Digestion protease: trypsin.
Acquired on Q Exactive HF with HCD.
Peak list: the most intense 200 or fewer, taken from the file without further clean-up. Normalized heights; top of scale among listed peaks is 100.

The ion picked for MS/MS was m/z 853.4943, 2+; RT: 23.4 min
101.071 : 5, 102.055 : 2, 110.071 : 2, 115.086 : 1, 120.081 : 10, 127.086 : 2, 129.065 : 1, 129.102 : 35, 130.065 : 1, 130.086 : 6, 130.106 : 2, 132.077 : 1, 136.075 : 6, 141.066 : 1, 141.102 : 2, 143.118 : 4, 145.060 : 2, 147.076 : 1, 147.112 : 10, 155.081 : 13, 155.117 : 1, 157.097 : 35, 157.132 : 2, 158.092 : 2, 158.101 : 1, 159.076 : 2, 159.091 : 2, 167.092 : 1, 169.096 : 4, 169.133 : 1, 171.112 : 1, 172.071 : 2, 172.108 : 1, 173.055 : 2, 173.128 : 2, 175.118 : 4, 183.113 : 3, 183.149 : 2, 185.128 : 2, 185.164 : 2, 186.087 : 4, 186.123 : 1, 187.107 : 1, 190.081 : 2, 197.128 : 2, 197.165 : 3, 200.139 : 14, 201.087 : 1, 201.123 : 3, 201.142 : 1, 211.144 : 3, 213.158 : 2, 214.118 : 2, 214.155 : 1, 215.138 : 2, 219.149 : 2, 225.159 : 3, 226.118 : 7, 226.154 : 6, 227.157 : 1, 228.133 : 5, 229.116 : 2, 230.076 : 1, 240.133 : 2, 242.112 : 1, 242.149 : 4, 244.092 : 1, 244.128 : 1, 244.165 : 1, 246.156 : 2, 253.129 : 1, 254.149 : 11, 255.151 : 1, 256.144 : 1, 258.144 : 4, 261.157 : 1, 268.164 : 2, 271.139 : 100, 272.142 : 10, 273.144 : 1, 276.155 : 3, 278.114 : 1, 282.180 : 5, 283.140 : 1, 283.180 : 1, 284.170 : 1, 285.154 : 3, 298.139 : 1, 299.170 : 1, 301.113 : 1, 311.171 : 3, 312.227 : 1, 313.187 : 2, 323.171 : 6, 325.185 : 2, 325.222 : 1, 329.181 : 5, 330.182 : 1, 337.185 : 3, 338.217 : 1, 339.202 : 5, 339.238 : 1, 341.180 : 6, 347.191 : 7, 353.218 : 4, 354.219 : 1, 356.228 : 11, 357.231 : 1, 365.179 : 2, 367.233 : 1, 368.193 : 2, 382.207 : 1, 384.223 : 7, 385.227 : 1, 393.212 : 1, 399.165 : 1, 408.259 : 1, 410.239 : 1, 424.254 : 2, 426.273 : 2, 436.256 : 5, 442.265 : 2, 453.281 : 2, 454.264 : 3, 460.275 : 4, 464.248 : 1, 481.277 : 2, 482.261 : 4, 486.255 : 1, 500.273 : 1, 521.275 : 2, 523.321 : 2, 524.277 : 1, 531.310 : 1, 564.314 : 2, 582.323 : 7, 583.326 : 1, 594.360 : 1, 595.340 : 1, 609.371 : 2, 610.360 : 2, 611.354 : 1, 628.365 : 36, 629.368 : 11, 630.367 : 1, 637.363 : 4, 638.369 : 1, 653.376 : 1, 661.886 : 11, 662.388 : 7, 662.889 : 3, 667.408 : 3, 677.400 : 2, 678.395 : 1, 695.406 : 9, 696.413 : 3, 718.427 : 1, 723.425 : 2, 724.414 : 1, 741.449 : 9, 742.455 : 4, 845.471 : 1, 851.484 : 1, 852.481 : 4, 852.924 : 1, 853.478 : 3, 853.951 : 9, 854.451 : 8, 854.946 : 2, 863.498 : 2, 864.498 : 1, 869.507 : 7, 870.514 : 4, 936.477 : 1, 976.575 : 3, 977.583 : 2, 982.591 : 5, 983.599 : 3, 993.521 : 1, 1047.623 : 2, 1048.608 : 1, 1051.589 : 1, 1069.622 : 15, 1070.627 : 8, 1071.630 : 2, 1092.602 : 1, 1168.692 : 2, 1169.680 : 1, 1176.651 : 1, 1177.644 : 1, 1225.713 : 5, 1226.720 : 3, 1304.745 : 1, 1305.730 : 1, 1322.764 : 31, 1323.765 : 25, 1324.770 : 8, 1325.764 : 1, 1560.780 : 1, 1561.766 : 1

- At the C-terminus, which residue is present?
  Lysine [K].

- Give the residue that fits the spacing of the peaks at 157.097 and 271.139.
  The residue mass of asparagine (N) is 114.043, which matches the gap of 114.042.

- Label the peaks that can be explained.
  b3 271.14; y6 628.37; a2 129.10; b2 157.10; y13 1322.76; y13 iso1 1323.77; y10 1069.62; int(NL-CO) 200.14; int(PG) 155.08; y13²⁺ 661.89; a4 356.23; int(PGV) 254.15; y6 iso1 629.37; b3 iso1 272.14; y1 147.11; y7 741.45; y10 iso1 1070.63; y13 iso2 1324.77; y13²⁺ iso1 662.39; int(PGVSIQ) 582.32; y8 869.51; b4 384.22; int(GVS-H2O) 226.12; y3 347.19; int(PGVS) 341.18; y1-NH3 130.09; y9 982.59; imm(Q) 101.07; int(LPA) 282.18; int(QLP) 339.20; y3-H2O 329.18; int(NL) 228.13; y12 1225.71; int(PALAE) 482.26; y4 460.28; int(PA) 169.10; y8 iso1 870.51; int(PALA) 353.22; b7 637.36; int(IQ) 242.15; y2-H2O 258.14; y7 iso1 742.46; int(SI-H2O) 183.11; int(SI) 201.12; int(PGVSI) 454.26; y12 iso1 1226.72; y13²⁺ iso2 662.89; y9 iso1 983.60; y2 276.16; int(LP) 211.14; int(VN) 214.12; y10 iso2 1071.63; int(LP-CO) 183.15; y4-H2O 442.27; int(PG-CO) 127.09; int(PA-CO) 141.10; b5 481.28; int(AL) 185.13; y6-H2O 610.36; imm(E) 102.06; int(NLP) 325.19; a7 609.37; a2 iso1 130.11; y11 1168.69; int(SI-CO) 173.13; int(AL-CO) 157.13; int(LPG) 268.16; a5 453.28; int(VNLP) 424.25; b6-NH3 521.28; y14²⁺ 718.43; int(PGVSIQ) iso1 583.33; int(QLPA) 410.24; int(VN-CO) 186.12; b5-NH3 464.25; y13-NH3²⁺ 653.38; b2 iso1 158.10; int(NLPG) 382.21; a4 iso1 357.23; b4 iso1 385.23; y13 iso3 1325.76; int(NL-CO) iso1 201.14; int(PGV) iso1 255.15; y13-NH3 1305.73; int(IQ-CO) 214.16; b7 iso1 638.37; int(VS) 187.11; y5 531.31; b3 iso2 273.14; int(AE) 201.09; y6 iso2 630.37; y3-H2O iso1 330.18; y13-H2O 1304.75; int(LPGV) 367.23; b3-H2O 253.13; int(GVS) 244.13; int(PALA) iso1 354.22; int(LPA) iso1 283.18

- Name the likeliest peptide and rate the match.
  GVNLPGVSIQLPALAEK
Certainty: 0.99

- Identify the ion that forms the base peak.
  m/z 271.139 corresponds to b3, i.e. the first 3 residues (GVN), charge 1+.

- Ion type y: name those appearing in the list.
  y1, y2, y3, y4, y5, y6, y7, y8, y9, y10, y11, y12, y13 and y14.

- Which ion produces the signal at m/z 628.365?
  The signal at m/z 628.365 is annotated y6: the last 6 residues (PALAEK), charge 1+.